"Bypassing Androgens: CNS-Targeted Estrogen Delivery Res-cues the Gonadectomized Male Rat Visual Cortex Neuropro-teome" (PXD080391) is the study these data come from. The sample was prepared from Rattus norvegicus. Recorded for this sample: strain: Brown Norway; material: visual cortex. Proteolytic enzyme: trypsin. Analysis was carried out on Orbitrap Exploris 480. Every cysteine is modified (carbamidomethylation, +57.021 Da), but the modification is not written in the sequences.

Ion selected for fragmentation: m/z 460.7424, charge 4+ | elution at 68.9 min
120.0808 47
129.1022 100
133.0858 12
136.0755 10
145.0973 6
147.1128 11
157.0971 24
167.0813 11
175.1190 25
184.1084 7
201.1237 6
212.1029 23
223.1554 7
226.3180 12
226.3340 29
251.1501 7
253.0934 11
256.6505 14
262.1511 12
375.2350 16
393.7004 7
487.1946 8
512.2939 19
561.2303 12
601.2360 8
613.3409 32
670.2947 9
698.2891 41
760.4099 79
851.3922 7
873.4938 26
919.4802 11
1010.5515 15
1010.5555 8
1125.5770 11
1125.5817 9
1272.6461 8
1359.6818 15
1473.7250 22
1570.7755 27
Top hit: GVIPNSFDHIFTHISR
Confidence: very strong, 99%
Chemical formula: C84H126N24O23
Monoisotopic mass: 1838.9428 Da
Mass error: -1.2 ppm
Share of listed intensity explained: 80%
Observed mass: 1838.940 Da
Order not shown by the fragments: G1-V2
Identified fragments:
120.0808 47 immonium F
129.1022 100 a2
133.0858 12 n/a
136.0755 10 n/a
145.0973 6 n/a
147.1128 11 n/a
157.0971 24 b2
167.0813 11 n/a
175.1190 25 y1
184.1084 7 PN-28 internal
201.1237 6 IS internal
212.1029 23 PN internal
223.1554 7 HI-28 internal
226.3180 12 n/a
226.3340 29 n/a
251.1501 7 HI internal
253.0934 11 DH internal
256.6505 14 y4^2
262.1511 12 y2
375.2350 16 y3
393.7004 7 n/a
487.1946 8 SFDH internal
512.2939 19 y4
561.2303 12 PNSFD internal
601.2360 8 n/a
613.3409 32 y5
670.2947 9 n/a
698.2891 41 PNSFDH internal
760.4099 79 y6
851.3922 7 n/a
873.4938 26 y7
919.4802 11 n/a
1010.5515 15 y8
1010.5555 8 n/a
1125.5770 11 n/a
1125.5817 9 y9
1272.6461 8 y10
1359.6818 15 y11
1473.7250 22 y12
1570.7755 27 y13